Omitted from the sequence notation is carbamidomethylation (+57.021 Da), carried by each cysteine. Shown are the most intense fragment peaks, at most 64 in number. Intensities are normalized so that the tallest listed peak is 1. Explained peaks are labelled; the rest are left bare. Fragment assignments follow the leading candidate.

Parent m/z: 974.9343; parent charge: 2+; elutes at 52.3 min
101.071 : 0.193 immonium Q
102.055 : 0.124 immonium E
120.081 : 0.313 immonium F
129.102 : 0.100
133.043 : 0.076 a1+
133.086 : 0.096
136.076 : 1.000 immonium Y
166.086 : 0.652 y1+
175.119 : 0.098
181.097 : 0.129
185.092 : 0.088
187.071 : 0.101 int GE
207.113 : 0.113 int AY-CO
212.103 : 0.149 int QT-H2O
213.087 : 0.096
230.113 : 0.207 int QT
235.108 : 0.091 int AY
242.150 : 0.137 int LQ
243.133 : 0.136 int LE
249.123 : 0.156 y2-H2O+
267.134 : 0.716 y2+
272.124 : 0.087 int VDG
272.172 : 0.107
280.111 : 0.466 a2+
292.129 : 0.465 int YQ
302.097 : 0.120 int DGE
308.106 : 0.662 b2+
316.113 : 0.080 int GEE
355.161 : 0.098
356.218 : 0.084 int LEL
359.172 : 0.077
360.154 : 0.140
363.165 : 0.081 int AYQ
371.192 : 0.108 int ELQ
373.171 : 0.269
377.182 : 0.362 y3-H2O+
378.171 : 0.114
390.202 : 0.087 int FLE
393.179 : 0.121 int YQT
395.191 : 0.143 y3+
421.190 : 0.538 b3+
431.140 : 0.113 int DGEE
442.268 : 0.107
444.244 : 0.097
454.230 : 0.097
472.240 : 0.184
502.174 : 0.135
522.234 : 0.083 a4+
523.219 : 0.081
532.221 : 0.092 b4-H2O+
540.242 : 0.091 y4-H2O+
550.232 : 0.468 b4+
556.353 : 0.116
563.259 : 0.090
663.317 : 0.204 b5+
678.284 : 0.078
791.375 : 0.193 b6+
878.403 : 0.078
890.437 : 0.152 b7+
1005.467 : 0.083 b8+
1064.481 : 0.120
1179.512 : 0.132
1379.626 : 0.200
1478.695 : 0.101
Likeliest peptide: CFLELQVDGEEAYQTF
Confidence in the match: firm
Also possible: none
Modified residues: only the fixed ones; Theoretical neutral mass: 1947.8560 Da; Precursor error: -1.0 ppm; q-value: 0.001; Protein: Elongation factor 2 (LOS1, Q9ASR1); Residues: 163-178; Organism: Arabidopsis thaliana; Residues the ladder does not order: C1-F2, G9-Y13

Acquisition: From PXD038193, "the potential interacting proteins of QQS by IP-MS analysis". Sample origin: Arabidopsis thaliana. The sample: material: anthers; time: flower stage 12-15; genotype: QQS overexpression (35S:QQS-Flag); extract: anti-FLAG immunoprecipitation. Digestion: trypsin. MS/MS on LTQ, fragmentation by HCD.